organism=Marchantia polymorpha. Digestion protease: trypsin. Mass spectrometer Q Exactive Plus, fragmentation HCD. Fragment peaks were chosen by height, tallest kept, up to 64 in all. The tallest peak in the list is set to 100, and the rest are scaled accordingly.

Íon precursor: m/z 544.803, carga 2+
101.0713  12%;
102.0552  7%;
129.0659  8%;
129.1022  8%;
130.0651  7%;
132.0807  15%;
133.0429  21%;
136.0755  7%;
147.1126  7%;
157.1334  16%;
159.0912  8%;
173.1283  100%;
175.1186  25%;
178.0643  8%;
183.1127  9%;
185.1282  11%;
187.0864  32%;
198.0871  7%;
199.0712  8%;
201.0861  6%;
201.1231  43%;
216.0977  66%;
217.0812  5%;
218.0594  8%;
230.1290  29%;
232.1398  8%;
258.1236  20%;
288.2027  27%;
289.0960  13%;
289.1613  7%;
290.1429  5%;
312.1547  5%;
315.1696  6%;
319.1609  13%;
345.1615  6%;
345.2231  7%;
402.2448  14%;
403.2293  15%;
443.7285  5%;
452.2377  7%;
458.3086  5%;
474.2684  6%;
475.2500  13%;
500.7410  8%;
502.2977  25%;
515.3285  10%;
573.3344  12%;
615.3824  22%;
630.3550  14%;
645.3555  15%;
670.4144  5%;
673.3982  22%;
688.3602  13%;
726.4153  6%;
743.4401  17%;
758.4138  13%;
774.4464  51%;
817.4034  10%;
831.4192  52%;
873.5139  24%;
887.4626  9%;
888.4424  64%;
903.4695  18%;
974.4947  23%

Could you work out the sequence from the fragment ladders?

A neutral mass of 1087.591 Da follows from the precursor at m/z 544.803 with charge 2+.

y ladder, starting at 19.018 for water plus a proton, read from the C-terminus:
y1 175.1186: +156.1008 = R
y2 232.1398: +57.0212 = G
y3 345.2231: +113.0833 = L/I
y4 458.3086: +113.0855 = L/I
y6 673.3982: +215.0896 = a gap that may be N + T, or Q + S (this step gives no order)
y7 774.4464: +101.0482 = T
y8 873.5139: +99.0675 = V
From the last y ion to the whole peptide (MH+): 215.08 = a gap that may be N + T, or Q + S (this step gives no order)

b ladder from the N-terminus, baseline proton = 1.007:
b2 216.0977: +215.0904 = a gap that may be N + T, or Q + S (this step gives no order)
b3 315.1696: +99.0719 = V

Combined: <gap 215.0904>VT<gap 215.0896>LLGR. These steps give only the mass of each gap. Each L may be isoleucine.

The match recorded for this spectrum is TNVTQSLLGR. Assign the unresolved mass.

215.0904 = TN (calculated 215.091)
215.0896 = QS (calculated 215.091)
The peptide's calculated mass is 1087.599 Da.

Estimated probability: 90%
Fragment ions: {"101.0713": "imm Q", "175.1186": "y1", "198.0871": "b2-H2O", "199.0712": "b2-NH3", "216.0977": "b2", "232.1398": "y2", "315.1696": "b3", "345.2231": "y3", "458.3086": "y4", "673.3982": "y6", "774.4464": "y7", "873.5139": "y8"}
Likely also present: AWGEGLGVGDK (2+, m/z 544.77): y1 147.1126, b2 258.1236, y3 319.1609, y5 475.2500, y7 645.3555, y9 831.4192